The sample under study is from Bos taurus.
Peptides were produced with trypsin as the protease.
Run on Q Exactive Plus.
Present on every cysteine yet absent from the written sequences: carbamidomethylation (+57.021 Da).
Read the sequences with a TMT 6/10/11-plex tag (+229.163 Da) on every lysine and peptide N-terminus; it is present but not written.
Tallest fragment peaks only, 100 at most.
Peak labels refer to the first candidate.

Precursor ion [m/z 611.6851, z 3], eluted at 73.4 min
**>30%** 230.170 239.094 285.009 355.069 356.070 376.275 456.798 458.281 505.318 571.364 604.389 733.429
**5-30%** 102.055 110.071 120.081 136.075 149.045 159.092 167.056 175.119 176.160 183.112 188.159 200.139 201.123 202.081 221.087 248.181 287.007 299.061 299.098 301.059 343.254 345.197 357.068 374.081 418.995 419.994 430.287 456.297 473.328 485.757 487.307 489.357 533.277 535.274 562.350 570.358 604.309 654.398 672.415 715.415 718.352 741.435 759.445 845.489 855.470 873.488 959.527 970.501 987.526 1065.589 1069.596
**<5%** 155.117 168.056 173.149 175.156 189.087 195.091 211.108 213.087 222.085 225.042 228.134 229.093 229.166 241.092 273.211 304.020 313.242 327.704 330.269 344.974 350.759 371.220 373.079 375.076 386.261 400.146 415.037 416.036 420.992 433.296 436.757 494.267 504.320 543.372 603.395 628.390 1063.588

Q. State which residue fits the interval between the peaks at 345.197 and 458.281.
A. gap=113.084; residue=leucine or isoleucine (L/I); residue mass=113.084

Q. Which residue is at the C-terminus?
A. Lysine (K)

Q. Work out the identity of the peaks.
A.
376.275 → y1 +K
505.318 → y2 +E
604.389 → y3 +V
733.429 → y4 +E
345.197 → b1 +D
458.281 → b2 +I
571.364 → b3 +L
672.415 → b4 +T
759.445 → b5 +S
873.488 → b6 +N
987.526 → b7 +N
487.307 → y2-H2O
715.415 → y4-H2O
654.398 → b4-H2O
741.435 → b5-H2O
855.470 → b6-H2O
970.501 → b7-NH3
430.287 → a2
543.372 → a3
845.489 → a6
102.055 → immonium E
230.170 → whole tag

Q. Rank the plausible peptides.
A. DILTSNNIEVEK [99%]

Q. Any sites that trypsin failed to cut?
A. The peptide contains none.

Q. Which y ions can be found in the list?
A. y1, y2, y3 and y4.

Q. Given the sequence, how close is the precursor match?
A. Theoretical m/z = 611.6838, thus error = +2.1 ppm.